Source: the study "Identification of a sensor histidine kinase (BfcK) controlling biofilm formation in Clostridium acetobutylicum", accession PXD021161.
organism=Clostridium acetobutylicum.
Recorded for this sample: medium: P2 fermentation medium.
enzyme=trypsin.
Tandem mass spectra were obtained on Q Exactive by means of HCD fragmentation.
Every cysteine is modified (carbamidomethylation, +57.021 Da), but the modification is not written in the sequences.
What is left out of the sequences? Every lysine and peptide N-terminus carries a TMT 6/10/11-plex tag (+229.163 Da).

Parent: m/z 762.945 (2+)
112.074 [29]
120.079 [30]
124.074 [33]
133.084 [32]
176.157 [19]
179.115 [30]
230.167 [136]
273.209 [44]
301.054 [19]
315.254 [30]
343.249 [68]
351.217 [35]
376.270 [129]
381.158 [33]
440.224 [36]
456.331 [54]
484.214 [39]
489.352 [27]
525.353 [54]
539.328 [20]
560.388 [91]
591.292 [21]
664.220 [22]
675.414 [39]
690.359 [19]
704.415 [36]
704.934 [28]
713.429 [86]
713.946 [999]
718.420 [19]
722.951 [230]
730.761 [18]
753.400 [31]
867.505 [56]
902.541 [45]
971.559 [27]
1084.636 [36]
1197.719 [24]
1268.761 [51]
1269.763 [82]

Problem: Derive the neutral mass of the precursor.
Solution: Take the m/z, subtract 1.00728, multiply what remains by 2, and you get 1523.875 Da.

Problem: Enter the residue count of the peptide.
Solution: Its length is 10 residues.

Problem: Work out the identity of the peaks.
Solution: 230.167 whole tag; 315.254 a(1); 343.249 b(1); 376.270 y(1); 456.331 b(2); 489.352 y(2); 525.353 b(3)-H3PO4; 560.388 y(3); 675.414 y(4); 713.946 precursor-H3PO4++; 867.505 b(7)-H3PO4; 902.541 y(7); 971.559 y(8)-H3PO4; 1084.636 y(9)-H3PO4

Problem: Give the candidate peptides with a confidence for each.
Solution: LLS[+79.9663]GAVDALK
Match confidence: almost certain
Lower-ranked matches: -

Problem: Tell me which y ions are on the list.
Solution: y1, y2, y3, y4 and y7.

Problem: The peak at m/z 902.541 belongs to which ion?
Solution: The peak at m/z 902.541 belongs to y(7), i.e. the last 7 residues (GAVDALK), charge 1+.